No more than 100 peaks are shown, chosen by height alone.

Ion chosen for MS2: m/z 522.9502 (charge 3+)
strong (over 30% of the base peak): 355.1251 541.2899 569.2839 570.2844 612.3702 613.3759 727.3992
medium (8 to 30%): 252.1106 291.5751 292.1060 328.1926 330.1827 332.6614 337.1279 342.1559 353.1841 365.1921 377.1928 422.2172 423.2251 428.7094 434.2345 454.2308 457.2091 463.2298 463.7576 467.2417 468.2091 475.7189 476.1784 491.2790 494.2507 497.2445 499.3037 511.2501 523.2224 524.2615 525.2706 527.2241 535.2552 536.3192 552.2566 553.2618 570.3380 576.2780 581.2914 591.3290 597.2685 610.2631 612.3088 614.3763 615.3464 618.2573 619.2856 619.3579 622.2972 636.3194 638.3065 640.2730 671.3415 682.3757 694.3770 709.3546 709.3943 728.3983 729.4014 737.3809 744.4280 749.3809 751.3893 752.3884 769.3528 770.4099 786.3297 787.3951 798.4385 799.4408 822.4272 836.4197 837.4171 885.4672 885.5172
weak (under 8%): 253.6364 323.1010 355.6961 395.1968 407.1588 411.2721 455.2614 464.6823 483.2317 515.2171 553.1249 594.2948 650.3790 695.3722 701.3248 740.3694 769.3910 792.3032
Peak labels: y5+ (612.3702) | y6+ +D (727.3992) | y7+ +A (798.4385) | y8+ +S (885.4672) | b3+ +INH (365.1921) | b4+ +G (422.2172) | b5+ +F (569.2839) | b6+ +L (682.3757) | b7+ +S (769.3910) | y6-H2O+ (709.3943) | y6-NH3++ (355.6961) | y8-H2O++ (434.2345) | b5-NH3+ (552.2566) | b7-H2O+ (751.3893) | b8-H2O+ (822.4272) | a5+ (541.2899) | int(HGF) (342.1559) | int(QQ[Ammonia-loss]L) (353.1841) | int(DQQ[Ammonia-loss]) (355.1251) | int(DQQ[Ammonia-loss]L) (468.2091) | b5-NH3+ M+1 (553.2618) | b5+ M+1 (570.2844) | y5+ M+1 (613.3759) | y5+ M+2 (614.3763) | y6+ M+1 (728.3983) | y6+ M+2 (729.4014) | y7+ M+1 (799.4408)
Call: INHGFLSADQQ[Ammonia-loss]LIK
Est. probability: 0.50
Other possibilities: INHGFLSADQ[Ammonia-loss]QLIK (prob. 0.25)
Too few site-determining ions to place the modification firmly.
Measured neutral mass: 1565.829 Da

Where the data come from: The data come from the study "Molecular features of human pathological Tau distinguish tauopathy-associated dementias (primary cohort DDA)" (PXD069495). Sample species: Homo sapiens. Sample details: material: cerebral cortex; clinical group: Alzheimer disease; extract: sarkosyl-insoluble fraction. The proteins underwent trypsin digestion. For these measurements the instrument was timsTOF Pro.